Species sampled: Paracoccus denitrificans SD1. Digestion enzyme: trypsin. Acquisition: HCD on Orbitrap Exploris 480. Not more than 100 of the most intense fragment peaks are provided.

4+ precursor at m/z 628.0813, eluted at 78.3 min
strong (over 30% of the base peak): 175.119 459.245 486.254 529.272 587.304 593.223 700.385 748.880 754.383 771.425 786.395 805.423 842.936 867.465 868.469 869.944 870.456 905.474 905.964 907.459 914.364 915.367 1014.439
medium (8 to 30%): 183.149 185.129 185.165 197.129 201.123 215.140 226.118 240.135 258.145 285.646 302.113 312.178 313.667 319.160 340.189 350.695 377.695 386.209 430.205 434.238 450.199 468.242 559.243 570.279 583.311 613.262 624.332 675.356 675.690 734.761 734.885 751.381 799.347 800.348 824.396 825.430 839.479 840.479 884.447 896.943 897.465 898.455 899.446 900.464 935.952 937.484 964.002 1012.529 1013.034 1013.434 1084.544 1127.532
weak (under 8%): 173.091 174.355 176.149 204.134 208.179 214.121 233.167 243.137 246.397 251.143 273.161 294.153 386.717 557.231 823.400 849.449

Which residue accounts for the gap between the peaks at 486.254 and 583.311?
The interval measures 97.057 and matches proline (P), residue mass 97.053.

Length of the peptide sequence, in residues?
The peptide is 21 residues long.

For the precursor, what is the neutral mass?
(m/z − 1.00728) × 4 = 2508.296 Da.

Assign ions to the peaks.
175.119: y1
185.129: IA internal
240.135: b2-H2O
258.145: b2
285.646: y4-NH3 2+
294.153: y4 2+
312.178: y2
340.189: b6-NH3 2+
350.695: y5 2+
386.209: y6 2+
430.205: ASRD internal
459.245: y3
468.242: b4-H2O
486.254: b4
570.279: y4-NH3
583.311: b5
587.304: y4
675.356: y17 3+
675.690: y17 3+ isotope
700.385: y5
748.880: b13 2+
751.381: y19 3+
771.425: y6
786.395: y13 2+
805.423: b14 2+
825.430: b7
842.936: y14 2+
869.944: b15 2+
896.943: b16-NH3 2+
898.455: y15-H2O 2+
900.464: y7
905.474: b16 2+
907.459: y15 2+
964.002: y16 2+
1012.529: y17 2+
1013.034: y17 2+ isotope

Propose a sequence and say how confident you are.
KELDPIEIASRDEIEALQFHR
ID confidence: 0.99

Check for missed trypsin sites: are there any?
Missed cleavages: 2; C-terminal to K1 and R11.